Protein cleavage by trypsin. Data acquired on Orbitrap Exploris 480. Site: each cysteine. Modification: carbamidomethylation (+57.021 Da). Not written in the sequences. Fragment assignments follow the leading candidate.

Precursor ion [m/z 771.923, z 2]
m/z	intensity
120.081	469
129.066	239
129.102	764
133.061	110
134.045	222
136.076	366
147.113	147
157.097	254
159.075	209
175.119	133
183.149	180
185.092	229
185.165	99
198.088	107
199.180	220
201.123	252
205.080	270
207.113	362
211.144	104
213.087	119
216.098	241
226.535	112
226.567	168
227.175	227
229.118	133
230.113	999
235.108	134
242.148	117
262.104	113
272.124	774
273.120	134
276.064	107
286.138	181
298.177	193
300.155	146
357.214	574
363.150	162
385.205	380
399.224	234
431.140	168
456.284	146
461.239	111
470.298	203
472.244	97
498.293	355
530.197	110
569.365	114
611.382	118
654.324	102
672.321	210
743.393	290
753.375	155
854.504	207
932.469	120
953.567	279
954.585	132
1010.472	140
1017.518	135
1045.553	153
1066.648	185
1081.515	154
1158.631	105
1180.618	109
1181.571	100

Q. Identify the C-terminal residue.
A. D, that is, aspartate.

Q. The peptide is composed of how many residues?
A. Residues: 15.

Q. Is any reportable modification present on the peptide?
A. Negative.

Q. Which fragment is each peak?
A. a(2) = 129.10, y(1) = 134.05, b(2) = 157.10, y(2) = 205.08, internal TGA = 230.11, y(3) = 262.10, b(3) = 272.12, internal NTG = 273.12, internal GDI = 286.14, a(4) = 357.21, y(4) = 363.15, b(4) = 385.21, internal GDII = 399.22, internal IKDV = 456.28, a(5) = 470.30, b(5) = 498.29, b(6) = 611.38, y(7)-NH3 = 672.32, b(8) = 854.50, y(9) = 932.47, b(9) = 953.57, y(10) = 1045.55, b(10) = 1066.65, y(11) = 1158.63

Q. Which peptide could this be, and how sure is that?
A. VGDIIIKDVLNTGAD (confident)

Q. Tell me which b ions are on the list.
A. b2, b3, b4, b5, b6, b8, b9 and b10.

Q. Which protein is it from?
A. Uncharacterized protein with conserved CXXC pairs (Ferpe_0970, H9UC37), residues 97 to 111.